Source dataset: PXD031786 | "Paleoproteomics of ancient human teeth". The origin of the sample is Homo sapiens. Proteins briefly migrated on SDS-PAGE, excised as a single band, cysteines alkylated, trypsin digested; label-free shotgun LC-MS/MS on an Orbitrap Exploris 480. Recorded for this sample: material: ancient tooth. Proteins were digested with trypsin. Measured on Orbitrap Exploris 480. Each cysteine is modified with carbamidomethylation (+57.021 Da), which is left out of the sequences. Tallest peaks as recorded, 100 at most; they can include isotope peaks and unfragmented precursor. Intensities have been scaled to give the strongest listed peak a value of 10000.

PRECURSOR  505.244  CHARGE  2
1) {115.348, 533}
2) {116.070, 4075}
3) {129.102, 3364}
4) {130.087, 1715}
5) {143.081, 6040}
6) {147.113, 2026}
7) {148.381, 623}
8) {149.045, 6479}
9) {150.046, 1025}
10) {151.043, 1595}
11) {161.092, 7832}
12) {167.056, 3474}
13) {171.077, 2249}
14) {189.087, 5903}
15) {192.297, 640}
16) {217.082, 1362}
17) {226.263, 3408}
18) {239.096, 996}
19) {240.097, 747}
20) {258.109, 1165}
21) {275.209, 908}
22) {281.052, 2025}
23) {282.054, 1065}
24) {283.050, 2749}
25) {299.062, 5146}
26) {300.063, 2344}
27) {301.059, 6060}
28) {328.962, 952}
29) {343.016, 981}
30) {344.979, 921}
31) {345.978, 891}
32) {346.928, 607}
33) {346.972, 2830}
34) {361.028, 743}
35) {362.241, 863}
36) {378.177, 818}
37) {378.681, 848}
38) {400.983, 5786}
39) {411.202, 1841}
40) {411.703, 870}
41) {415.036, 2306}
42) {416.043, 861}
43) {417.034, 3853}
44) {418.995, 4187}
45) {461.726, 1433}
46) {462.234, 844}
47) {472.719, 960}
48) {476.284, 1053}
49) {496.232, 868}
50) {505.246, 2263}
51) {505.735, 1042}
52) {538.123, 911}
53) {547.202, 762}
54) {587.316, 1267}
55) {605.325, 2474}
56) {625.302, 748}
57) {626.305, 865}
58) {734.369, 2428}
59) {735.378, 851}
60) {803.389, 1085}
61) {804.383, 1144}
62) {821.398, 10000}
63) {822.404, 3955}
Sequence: STSEENSKK
P(correct): 99%
Could also be: none in contention
Mods: none; Calculated monoisotopic mass: 1008.4724 Da; Matched intensity: 41%; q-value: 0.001; Source protein: Alpha-S2-casein (CSN1S2, P02663); Residues: 144-152; Organism: Bos taurus; Measured neutral mass: 1008.473 Da
Peak identities: y1-H2O at 129.10; y1-NH3 at 130.09; y1 at 147.11; a2 at 161.09; b2-H2O at 171.08; b2 at 189.09; b3-H2O at 258.11; y2 at 275.21; y3 at 362.24; y7++ at 411.20; y7++ iso1 at 411.70; y8++ at 461.73; y4 at 476.28; prec-H2O++ at 496.23; prec++ at 505.25; y5-H2O at 587.32; y5 at 605.33; y6 at 734.37; y6 iso1 at 735.38; y7-H2O at 803.39; y7-NH3 at 804.38; y7 at 821.40; y7 iso1 at 822.40